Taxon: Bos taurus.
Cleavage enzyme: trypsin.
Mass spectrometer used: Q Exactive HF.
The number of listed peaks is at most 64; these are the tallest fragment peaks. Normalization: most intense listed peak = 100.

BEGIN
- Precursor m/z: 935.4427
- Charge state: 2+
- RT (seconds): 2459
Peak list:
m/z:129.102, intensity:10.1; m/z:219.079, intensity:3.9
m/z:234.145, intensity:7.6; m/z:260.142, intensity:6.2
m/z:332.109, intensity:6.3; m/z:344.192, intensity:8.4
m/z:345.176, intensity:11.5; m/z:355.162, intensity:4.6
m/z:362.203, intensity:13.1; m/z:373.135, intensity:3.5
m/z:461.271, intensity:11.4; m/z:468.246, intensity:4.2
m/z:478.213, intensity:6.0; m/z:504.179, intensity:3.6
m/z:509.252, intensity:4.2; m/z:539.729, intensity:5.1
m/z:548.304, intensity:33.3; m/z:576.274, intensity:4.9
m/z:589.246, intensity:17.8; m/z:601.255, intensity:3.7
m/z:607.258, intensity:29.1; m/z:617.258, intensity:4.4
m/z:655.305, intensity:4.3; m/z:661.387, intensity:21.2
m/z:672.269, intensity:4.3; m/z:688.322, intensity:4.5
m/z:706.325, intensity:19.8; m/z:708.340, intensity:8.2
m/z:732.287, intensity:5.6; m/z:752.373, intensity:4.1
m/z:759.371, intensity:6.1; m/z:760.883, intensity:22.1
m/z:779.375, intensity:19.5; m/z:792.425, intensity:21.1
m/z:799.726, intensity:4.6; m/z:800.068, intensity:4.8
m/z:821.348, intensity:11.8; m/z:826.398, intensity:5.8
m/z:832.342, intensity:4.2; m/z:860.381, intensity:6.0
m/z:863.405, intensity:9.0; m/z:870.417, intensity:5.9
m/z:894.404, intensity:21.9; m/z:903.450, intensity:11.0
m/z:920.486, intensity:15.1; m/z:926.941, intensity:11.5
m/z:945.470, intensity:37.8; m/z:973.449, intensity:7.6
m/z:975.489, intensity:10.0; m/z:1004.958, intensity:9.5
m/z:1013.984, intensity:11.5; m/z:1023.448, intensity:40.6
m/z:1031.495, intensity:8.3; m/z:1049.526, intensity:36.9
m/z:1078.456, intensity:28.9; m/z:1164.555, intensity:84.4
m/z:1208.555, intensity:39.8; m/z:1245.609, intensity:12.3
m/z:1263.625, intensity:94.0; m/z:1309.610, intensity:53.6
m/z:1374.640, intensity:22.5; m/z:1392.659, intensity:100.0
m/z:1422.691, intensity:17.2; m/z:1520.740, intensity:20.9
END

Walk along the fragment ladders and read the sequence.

The uncharged mass of the precursor at m/z 935.4427 (2+) is 1868.871 Da.

With water plus a proton (19.018) as the starting point, the y ladder from the C-terminus reads:
y2 234.145: +215.127 = maybe K + S; order not shown
y3 362.203: +128.058 = Q
y4 461.271: +99.068 = V
y5 548.304: +87.033 = S
y6 661.387: +113.083 = L/I
y7 792.425: +131.038 = M
y8 920.486: +128.061 = Q
y9 1049.526: +129.040 = E
y10 1164.555: +115.029 = D
y11 1263.625: +99.070 = V
y12 1392.659: +129.034 = E
Subtract the last y ion from the whole peptide (MH+): 477.22 = residues left unassigned

b series, read from the N-terminus, starting from a proton (1.007):
b2 219.079: +218.072 = maybe A + M(+15.99), or M + S; order not shown
b4 478.213: +259.134 = maybe K + M; order not shown
b5 607.258: +129.045 = E
b6 706.325: +99.067 = V
b7 821.348: +115.023 = D
b9 1078.456: +257.108 = maybe A + W, or E + Q; order not shown

What the steps support is <218.072><259.134>EVDEQMLSVQ<215.127>; they leave the rest open. L = Leu or Ile.

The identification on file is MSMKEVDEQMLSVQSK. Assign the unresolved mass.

218.072: MS, 218.073 by calculation
259.134: MK, 259.135 by calculation
215.127: SK, 215.127 by calculation
Whole peptide: calculated 1868.868 Da, measured 1868.871.

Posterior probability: 0.99
Interpreted peaks:
- y1-H2O+, 129.102
- b2+, 219.079
- y2+, 234.145
- internal-MK, 260.142
- b3-H2O+, 332.109
- y3-H2O+, 344.192
- y3-NH3+, 345.176
- y3+, 362.203
- internal-DEQ, 373.135
- y4+, 461.271
- b4+, 478.213
- internal-DEQM, 504.179
- b9++, 539.729
- y5+, 548.304
- b5-H2O+, 589.246
- b5+, 607.258
- y6+, 661.387
- b6-H2O+, 688.322
- b6+, 706.325
- y13-NH3++, 752.373
- y13++, 760.883
- y7+, 792.425
- b7+, 821.348
- y14++, 826.398
- y8-NH3+, 903.450
- y8+, 920.486
- y9+, 1049.526
- b9+, 1078.456
- y10+, 1164.555
- y11-H2O+, 1245.609
- y11+, 1263.625
- y12+, 1392.659